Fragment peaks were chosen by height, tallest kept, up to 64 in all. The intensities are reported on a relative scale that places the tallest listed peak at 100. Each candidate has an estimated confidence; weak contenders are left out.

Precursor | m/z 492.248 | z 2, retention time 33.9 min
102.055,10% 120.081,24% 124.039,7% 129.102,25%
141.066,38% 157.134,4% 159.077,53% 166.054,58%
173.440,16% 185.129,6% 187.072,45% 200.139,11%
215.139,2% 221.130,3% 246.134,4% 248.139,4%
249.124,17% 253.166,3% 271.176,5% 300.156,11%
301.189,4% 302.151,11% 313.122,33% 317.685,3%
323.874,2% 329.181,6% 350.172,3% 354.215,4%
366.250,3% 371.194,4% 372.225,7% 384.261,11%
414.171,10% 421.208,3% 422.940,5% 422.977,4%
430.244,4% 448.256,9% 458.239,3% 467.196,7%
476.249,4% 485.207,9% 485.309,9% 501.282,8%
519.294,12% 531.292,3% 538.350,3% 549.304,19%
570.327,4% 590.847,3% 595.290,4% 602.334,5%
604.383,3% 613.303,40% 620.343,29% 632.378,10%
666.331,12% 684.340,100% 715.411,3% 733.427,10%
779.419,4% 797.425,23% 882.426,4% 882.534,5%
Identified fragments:
684.340 → y6
166.054 → y1
159.077 → a2
187.072 → b2
613.303 → y5
313.122 → y2
620.343 → y6-CH4SO
120.081 → imm(F)
797.425 → y7
549.304 → y5-CH4SO
249.124 → y2-CH4SO
666.331 → y6-H2O
200.139 → int AK
300.156 → b3
384.261 → int IAKA
102.055 → imm(E)
733.427 → y7-CH4SO
414.171 → y3
485.207 → y4
448.256 → int KATF
372.225 → int AKAT
467.196 → y4-H2O
185.129 → int IA
271.176 → int AKA
595.290 → y5-H2O
371.194 → b4
301.189 → int KAT
779.419 → y7-H2O
570.327 → b6
157.134 → int IA-CO
421.208 → y4-CH4SO
350.172 → y3-CH4SO
Proposed peptides:
1) GEIAKATFM[+15.9949] (near certain)
PTMs: oxidation on M9
Molecular formula: C43H70N10O14S
Calculated monoisotopic mass: 982.4794 Da
Cleavages seen: 7 of 8
Protein's organism: Homo sapiens
Measured neutral mass: 982.481 Da
Stretches of unproven order: G1-E2

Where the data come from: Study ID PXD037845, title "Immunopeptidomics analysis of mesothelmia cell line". In terms of species, the sample is from Homo sapiens. Digestion enzyme: none used. Source instrument: Orbitrap Fusion.